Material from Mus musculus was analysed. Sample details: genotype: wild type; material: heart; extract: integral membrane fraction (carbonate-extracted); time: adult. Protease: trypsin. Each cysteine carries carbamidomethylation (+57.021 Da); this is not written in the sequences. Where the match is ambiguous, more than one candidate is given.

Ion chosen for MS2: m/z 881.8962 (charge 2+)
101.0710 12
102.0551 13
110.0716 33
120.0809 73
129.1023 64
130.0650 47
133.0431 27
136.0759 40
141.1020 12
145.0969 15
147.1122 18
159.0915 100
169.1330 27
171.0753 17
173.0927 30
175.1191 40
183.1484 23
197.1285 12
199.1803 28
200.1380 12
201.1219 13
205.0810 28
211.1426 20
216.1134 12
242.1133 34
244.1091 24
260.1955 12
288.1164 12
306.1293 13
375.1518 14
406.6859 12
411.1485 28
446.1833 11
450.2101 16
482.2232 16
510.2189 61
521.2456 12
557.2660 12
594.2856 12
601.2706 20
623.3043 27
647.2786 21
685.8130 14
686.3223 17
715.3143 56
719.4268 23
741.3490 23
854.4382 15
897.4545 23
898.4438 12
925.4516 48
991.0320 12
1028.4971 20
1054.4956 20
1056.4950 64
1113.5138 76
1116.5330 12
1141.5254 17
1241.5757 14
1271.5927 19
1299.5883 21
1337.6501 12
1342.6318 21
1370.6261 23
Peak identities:
* 102.0551 = a(1)
* 159.0915 = imm. W
* 205.0810 = y(2)
* 288.1164 = y(3)-H2O
* 306.1293 = y(3)
* 375.1518 = y(4)-H2O
* 446.1833 = y(5)-H2O
* 557.2660 = b(9)++
* 601.2706 = b(4)
* 685.8130 = b(11)++
* 715.3143 = b(5)
* 897.4545 = a(7)
* 925.4516 = b(7)
* 1028.4971 = a(8)
* 1056.4950 = b(8)
* 1113.5138 = b(9)
* 1271.5927 = a(10)
* 1299.5883 = b(10)
* 1342.6318 = a(11)
* 1370.6261 = b(11)
Shortlist: {"ERWENPLMGWASTAD": "confident"}
Modifications: none | Calculated mass: 1761.7781 Da | Mass error: -0.1 ppm | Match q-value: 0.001 | From protein: NADH dehydrogenase [ubiquinone] iron-sulfur protein 4, mitochondrial (Ndufs4, Q9CXZ1) | Taxon: Mus musculus | Measured neutral mass: 1761.778 Da | Peptide ends: one end was not made by the enzyme | Order taken from the database: E1-E4, P6-L7, A14-D15